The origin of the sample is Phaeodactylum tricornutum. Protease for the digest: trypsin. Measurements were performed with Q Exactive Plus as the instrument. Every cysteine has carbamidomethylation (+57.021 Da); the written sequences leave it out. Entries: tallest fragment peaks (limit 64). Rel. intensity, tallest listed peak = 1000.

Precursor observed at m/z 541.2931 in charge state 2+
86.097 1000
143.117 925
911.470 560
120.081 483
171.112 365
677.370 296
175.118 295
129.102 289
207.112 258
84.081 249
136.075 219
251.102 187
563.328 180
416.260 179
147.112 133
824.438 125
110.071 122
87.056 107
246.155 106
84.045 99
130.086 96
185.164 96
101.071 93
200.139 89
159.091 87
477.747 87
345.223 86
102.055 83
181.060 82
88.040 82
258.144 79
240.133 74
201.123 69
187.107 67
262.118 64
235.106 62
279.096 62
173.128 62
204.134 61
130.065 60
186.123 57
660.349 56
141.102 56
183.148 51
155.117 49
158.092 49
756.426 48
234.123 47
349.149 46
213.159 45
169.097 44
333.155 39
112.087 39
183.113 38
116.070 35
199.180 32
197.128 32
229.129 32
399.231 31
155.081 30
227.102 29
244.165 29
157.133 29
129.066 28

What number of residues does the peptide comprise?
It contains 10 residues.

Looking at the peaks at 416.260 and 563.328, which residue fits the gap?
Measured gap 147.068 versus residue mass 147.068: a match to phenylalanine (F).

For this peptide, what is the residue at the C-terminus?
Arginine, i.e. R.

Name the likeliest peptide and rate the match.
AVSFNFAVAR
Confidence: 99%

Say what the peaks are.
175.118	y1
246.155	y2
345.223	y3
416.260	y4
563.328	y5
677.370	y6
824.438	y7
911.470	y8
171.112	b2
258.144	b3
158.092	y1-NH3
229.129	y2-NH3
399.231	y4-NH3
660.349	y6-NH3
240.133	b3-H2O
143.117	a2
169.097	int. VS-H2O
187.107	int. VS
207.112	int. SF-CO
234.123	int. FN-CO
235.106	int. SF
262.118	int. FN
333.155	int. NFA
349.149	int. SFN
87.056	imm(N)
112.087	imm(R-NH3)
120.081	imm(F)

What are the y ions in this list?
y1, y2, y3, y4, y5, y6, y7 and y8.

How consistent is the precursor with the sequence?
The mass error is 0.0 ppm, as the calculated m/z is 541.2931.